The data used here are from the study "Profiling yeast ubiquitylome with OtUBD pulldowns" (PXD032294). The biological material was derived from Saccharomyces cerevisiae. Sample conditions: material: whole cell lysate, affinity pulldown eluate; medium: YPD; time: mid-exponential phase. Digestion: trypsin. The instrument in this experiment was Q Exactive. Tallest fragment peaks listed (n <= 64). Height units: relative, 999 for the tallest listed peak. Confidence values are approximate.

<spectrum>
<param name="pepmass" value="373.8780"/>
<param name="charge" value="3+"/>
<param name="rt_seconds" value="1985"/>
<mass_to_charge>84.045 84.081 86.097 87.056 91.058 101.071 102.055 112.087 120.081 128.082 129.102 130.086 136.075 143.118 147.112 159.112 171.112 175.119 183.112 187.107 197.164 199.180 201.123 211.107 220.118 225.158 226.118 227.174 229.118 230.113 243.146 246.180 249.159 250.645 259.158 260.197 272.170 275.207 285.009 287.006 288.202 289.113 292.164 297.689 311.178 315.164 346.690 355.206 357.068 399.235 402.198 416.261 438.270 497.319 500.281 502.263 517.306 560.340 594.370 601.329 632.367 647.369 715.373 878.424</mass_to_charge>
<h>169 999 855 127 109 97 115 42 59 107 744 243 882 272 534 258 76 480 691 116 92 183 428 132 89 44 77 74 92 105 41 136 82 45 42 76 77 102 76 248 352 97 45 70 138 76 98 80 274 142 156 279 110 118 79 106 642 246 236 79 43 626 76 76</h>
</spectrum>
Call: KIYNYYKK, 0.99
PTMs: none
Matched intensity: 37%
Bonds covered: 6 of 7
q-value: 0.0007
Source protein: Transaldolase (TAL1, P15019)
Location: 220-227
Order taken from the database: K1-I2
Ions assigned: 84.081 is imm(K-NH3), 86.097 is imm(L/I), 87.056 is imm(N), 129.102 is y1-H2O, 130.086 is y1-NH3, 136.075 is imm(Y), 147.112 is y1, 225.158 is b2-NH3, 275.207 is y2, 438.270 is y3, 502.263 is b4-NH3, 601.329 is y4, 715.373 is y5, 878.424 is y6